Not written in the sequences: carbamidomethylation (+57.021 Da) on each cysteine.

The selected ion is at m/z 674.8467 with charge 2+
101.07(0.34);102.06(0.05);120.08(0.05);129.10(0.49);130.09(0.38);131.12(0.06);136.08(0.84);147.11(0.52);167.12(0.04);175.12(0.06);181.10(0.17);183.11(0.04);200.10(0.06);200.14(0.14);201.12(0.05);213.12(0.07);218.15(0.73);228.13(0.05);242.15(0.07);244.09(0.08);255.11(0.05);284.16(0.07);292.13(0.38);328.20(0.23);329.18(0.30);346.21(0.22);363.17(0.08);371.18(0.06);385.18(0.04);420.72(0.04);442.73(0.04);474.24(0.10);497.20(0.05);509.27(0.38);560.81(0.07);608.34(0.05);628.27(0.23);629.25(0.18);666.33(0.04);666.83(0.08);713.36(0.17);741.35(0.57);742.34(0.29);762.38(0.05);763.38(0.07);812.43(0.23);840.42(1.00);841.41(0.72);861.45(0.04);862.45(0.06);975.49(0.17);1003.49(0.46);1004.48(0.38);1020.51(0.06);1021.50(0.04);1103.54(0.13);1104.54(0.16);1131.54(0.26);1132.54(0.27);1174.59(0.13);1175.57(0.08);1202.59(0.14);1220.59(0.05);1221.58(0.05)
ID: (ac)-ADRENLVYQAK
Estimated confidence: confident
Competing matches: n/a
Modified residues: acetylation on the N-terminus
Molecular formula: C58H93N17O20
Theoretical neutral mass: 1347.6783 Da
Precursor error: +0.4 ppm
Intensity explained: 74%
Source protein: 14-3-3 protein epsilon (LOC127364314, A0A8C4E4C8)
Residues: 2-12
Measured neutral mass: 1347.679 Da
Order not shown by the fragments: A1-D2, E4-N5
Marked peaks: 101.07: imm. Q | 102.06: imm. E | 129.10: y1-H2O | 130.09: y1-NH3 | 136.08: imm. Y | 147.11: y1 | 200.10: int(QA) | 200.14: y2-H2O | 201.12: y2-NH3 | 218.15: y2 | 228.13: int(NL) | 244.09: int(EN) | 292.13: int(YQ) | 328.20: y3-H2O | 329.18: y3-NH3 | 346.21: y3 | 363.17: int(YQA) | 371.18: b6++ | 385.18: b3 | 420.72: b7++ | 497.20: b4-NH3 | 509.27: y4 | 560.81: y9++ | 608.34: y5 | 628.27: b5 | 666.33: precursor-NH3++ | 713.36: a6 | 741.35: b6 | 812.43: a7 | 840.42: b7 | 975.49: a8 | 1003.49: b8 | 1103.54: a9 | 1104.54: a9 isotope | 1131.54: b9 | 1174.59: a10 | 1202.59: b10

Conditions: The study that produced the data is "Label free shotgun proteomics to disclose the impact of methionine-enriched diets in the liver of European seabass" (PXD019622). Sampled organism(s): Dicentrarchus labrax. Conditions of this sample: material: liver; time: 85 days of feeding. The proteins were cleaved with trypsin. MS used: Q Exactive.